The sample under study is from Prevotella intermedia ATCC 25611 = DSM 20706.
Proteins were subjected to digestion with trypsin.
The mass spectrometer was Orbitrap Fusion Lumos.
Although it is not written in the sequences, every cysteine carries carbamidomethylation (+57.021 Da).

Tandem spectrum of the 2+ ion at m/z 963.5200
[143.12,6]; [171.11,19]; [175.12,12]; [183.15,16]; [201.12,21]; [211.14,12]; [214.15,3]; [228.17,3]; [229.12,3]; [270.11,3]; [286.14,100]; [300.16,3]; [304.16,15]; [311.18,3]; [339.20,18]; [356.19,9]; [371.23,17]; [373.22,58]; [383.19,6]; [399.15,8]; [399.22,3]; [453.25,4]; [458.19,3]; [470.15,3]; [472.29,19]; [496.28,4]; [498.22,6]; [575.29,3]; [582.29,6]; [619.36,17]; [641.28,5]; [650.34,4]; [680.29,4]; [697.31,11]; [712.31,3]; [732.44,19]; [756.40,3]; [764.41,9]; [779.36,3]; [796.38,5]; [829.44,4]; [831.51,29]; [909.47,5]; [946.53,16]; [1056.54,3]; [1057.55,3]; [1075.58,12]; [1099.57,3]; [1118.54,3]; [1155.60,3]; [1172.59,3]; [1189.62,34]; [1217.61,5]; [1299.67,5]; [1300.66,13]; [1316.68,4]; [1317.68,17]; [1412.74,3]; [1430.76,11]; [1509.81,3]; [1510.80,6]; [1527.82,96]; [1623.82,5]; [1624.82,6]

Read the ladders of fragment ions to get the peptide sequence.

With m/z 963.5200 and charge 2+, the precursor has a neutral mass of 1925.025 Da.

y ladder as read from the C-terminus, with water plus a proton (19.018) as the base:
y1 175.12: +156.10 = R
y3 373.22: +198.10 = possibly P + T (order not shown)
y4 472.29: +99.07 = V
y5 619.36: +147.07 = F
y6 732.44: +113.08 = L/I
y7 831.51: +99.07 = V
y8 946.53: +115.02 = D
y9 1075.58: +129.05 = E
y10 1189.62: +114.04 = N
y11 1317.68: +128.06 = Q
y12 1430.76: +113.08 = L/I
y13 1527.82: +97.06 = P
Intact peptide (MH+) less the final y ion: 398.21 = an unread stretch

From the N-terminus, the b series, with one proton (1.007) as its origin:
b2 171.11: +170.10 = possibly A + V, or G + L/I (order not shown)
b3 286.14: +115.03 = D
b4 399.22: +113.08 = L/I
b5 496.28: +97.06 = P

The steps fix {170.10}DLPLQNEDVLFV{198.10}R, where a mass stands for residues that they leave open. Leu and Ile weigh the same, so both are written L.

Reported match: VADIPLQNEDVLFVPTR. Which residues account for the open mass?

170.10 = VA (calculated 170.106)
198.10 = PT (calculated 198.100)
The peptide's calculated mass is 1925.026 Da.

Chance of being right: 99%
Peak identities:
  143.12 a2
  171.11 b2
  175.12 y1
  183.15 internal IP-CO
  201.12 internal DI-CO
  211.14 internal IP
  229.12 internal DI
  286.14 b3
  300.16 internal ADI
  339.20 internal PLQ
  356.19 y3-NH3
  371.23 a4
  373.22 y3
  399.22 b4
  453.25 internal PLQN
  458.19 internal NEDV
  472.29 y4
  496.28 b5
  582.29 internal PLQNE
  619.36 y5
  650.34 y11-H2O++
  697.31 internal PLQNED
  732.44 y6
  764.41 y13++
  831.51 y7
  946.53 y8
  1075.58 y9
  1172.59 y10-NH3
  1189.62 y10
  1299.67 y11-H2O
  1300.66 y11-NH3
  1317.68 y11
  1430.76 y12
  1509.81 y13-H2O
  1510.80 y13-NH3
  1527.82 y13